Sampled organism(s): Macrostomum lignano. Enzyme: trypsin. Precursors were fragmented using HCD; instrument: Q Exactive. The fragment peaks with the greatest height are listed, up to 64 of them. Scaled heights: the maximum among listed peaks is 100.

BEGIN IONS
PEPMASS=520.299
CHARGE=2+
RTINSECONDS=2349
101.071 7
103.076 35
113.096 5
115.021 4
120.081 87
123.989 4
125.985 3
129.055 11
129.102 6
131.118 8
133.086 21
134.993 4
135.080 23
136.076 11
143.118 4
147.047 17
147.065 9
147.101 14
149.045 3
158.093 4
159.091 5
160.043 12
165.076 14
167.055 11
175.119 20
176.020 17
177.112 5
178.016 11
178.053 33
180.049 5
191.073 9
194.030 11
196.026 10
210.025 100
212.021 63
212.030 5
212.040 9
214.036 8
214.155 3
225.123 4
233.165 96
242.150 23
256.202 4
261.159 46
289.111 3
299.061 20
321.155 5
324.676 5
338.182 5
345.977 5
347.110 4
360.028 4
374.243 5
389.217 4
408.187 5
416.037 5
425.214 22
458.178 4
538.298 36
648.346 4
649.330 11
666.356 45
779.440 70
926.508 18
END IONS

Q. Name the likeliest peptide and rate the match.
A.
* LFLQISYR [99%]

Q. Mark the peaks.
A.
101.071,Imm-Q
120.081,Imm-F
136.076,Imm-Y
158.093,y1-NH3
175.119,y1
214.155,internal LQ-CO
233.165,a2
242.150,internal LQ
261.159,b2
321.155,y2-NH3
324.676,y5-H2O 2+
338.182,y2
374.243,b3
389.217,internal FLQ
408.187,y3-NH3
425.214,y3
538.298,y4
648.346,y5-H2O
649.330,y5-NH3
666.356,y5
779.440,y6
926.508,y7